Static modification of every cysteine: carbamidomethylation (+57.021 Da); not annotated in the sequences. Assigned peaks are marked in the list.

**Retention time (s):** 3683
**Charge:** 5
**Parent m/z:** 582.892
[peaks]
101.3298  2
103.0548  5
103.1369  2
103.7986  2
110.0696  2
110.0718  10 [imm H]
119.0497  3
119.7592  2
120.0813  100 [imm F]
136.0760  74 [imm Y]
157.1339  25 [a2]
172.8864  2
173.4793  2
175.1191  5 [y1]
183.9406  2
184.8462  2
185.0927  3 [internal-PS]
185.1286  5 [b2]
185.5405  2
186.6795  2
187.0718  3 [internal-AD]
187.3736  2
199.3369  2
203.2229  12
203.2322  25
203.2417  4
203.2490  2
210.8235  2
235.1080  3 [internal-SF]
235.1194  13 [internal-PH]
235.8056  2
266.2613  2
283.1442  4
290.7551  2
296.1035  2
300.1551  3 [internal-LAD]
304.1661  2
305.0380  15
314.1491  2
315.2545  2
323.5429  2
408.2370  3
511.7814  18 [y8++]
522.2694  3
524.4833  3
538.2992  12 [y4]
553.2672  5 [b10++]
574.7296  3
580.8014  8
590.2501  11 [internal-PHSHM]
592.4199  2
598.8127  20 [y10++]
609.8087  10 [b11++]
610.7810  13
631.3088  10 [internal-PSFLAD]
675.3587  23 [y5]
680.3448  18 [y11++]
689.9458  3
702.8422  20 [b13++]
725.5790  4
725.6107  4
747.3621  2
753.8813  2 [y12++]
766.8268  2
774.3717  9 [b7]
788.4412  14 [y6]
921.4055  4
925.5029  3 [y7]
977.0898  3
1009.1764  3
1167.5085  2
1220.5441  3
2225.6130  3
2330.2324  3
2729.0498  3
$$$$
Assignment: ALPHSHMPSFLADFYSSPHLHSLYR
How sure: 99%
Could also be: n/a
Mods: none; Formula: C135H192N36O35S; Monoisotopic mass: 2909.4072 Da; Explained intensity: 69%; Bonds covered: 13 of 24; From protein: AT-rich interactive domain-containing protein 5B (ARID5B, Q14865); Residues: 818-842; Taxon: Homo sapiens; Precursor neutral mass: 2909.424 Da; Order not fixed by the main ion series: A1-L2, P3-M7, P8-F10, A12-D13, S22-Y24

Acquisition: The sample was prepared from Homo sapiens. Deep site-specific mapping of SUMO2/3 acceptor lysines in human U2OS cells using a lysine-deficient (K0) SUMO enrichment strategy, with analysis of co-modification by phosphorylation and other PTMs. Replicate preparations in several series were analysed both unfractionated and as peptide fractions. Conditions of this sample: strain: U2OS; material: cells; method: Q Exactive HF; fraction: F4. Enzyme: trypsin. Fragmentation | HCD.